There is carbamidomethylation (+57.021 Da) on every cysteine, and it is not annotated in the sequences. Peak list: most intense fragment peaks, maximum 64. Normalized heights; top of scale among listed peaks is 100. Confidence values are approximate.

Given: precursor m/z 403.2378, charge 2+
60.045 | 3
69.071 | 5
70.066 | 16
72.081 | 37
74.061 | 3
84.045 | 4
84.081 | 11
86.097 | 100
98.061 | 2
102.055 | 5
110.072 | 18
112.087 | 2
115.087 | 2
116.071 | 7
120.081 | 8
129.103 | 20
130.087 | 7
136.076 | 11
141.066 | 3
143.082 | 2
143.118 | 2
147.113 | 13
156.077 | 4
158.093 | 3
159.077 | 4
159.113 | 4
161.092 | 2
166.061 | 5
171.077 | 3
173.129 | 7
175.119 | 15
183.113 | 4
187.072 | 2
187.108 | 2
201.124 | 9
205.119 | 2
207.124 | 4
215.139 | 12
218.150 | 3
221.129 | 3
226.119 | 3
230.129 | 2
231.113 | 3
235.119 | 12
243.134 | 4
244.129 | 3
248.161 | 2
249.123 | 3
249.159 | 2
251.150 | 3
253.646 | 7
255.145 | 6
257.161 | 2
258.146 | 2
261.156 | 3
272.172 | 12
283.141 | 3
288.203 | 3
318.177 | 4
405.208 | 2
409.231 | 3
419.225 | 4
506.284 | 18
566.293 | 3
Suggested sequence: LSVPHPR [highly likely, 95%]
Mods: none
Elemental formula: C36H60N12O9
Theoretical neutral mass: 804.4606 Da
Error: +0.5 ppm
Matched intensity: 59%
Bonds covered: 5 of 6
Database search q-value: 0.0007
Observed mass: 804.461 Da
Order not shown by the fragments: L1-S2
Peak annotations:
  175.12 y1
  272.17 y2
  409.23 y3
  506.28 y4
  253.65 y4++
  201.12 b2
  158.09 y1-NH3
  255.15 y2-NH3
  183.11 b2-H2O
  173.13 a2
  159.11 int(SV-CO)
  187.11 int(SV)
  207.12 int(PH-CO)
  235.12 int(PH)
  60.05 immonium S
  70.07 immonium P
  72.08 immonium V
  86.10 immonium L/I
  110.07 immonium H
  112.09 immonium R-NH3

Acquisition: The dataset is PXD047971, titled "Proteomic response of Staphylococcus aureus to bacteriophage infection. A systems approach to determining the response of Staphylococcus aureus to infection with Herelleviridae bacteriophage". This one is from Staphylococcus aureus. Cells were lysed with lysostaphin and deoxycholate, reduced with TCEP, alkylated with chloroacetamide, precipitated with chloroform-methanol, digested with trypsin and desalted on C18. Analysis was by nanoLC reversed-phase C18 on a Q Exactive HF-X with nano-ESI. Recorded for this sample: strain: SA191REV (sequence type 239); material: cells; medium: LB. Proteins were subjected to digestion with trypsin.